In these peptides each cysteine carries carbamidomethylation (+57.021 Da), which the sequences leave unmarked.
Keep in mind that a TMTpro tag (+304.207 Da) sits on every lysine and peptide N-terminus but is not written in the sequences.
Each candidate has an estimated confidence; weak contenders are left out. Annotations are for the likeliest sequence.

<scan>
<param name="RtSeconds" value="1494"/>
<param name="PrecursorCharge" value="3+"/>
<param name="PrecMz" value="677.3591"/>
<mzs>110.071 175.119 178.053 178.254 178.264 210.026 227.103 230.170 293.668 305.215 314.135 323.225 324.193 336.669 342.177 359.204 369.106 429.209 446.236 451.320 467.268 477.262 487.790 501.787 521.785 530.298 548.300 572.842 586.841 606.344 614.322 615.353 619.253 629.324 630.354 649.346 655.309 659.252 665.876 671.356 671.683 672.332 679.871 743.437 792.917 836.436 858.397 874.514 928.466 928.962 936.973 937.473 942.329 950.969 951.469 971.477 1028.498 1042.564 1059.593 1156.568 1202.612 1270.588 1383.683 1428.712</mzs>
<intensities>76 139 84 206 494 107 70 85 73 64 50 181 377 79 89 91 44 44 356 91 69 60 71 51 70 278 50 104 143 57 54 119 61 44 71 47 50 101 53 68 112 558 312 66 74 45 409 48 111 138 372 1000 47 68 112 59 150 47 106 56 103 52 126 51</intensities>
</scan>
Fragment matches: 175.119 -> y(1), 359.204 -> y(3), 446.236 -> y(4), 672.332 -> y(6), 336.669 -> y(6)²⁺, 858.397 -> y(8), 971.477 -> y(9), 1028.498 -> y(10), 1156.568 -> y(11), 1270.588 -> y(12), 1383.683 -> y(13), 324.193 -> b(3)²⁺, 874.514 -> b(5), 501.787 -> b(6)²⁺, 1059.593 -> b(7), 530.298 -> b(7)²⁺, 586.841 -> b(8)²⁺, 615.353 -> b(9)²⁺, 679.871 -> b(10)²⁺, 792.917 -> b(12)²⁺, 836.436 -> b(13)²⁺, 342.177 -> y(3)-NH3, 429.209 -> y(4)-NH3, 655.309 -> y(6)-NH3, 630.354 -> b(3)-NH3, 743.437 -> b(4)-NH3, 1042.564 -> b(7)-NH3, 521.785 -> b(7)-NH3²⁺, 606.344 -> b(9)-H2O²⁺, 671.356 -> prec-H2O³⁺, 671.683 -> prec-NH3³⁺, 227.103 -> EP internal, 314.135 -> PQ(+0.98)S internal, 305.215 -> tag ion
Match: RADLNQGIGEPQ(+0.98)SPSR
Confidence: almost certain
Elemental formula: C78[13C]7H141N25[15N]2O30 | Theoretical neutral mass: 2029.0513 Da | Mass error: +2.0 ppm | Protein match: EF-hand domain-containing protein D2 (Efhd2, Q9D8Y0) | Position in protein: 62-77 | Organism: Mus musculus | Residues the ladder does not order: R1-D3, P11-Q12, P14-S15

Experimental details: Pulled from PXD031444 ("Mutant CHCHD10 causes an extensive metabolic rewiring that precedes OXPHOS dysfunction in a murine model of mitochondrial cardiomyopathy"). The sample analysed here came from Mus musculus. Digestion of the proteins employed trypsin. Spectra from Orbitrap Fusion Lumos, fragmentation method HCD.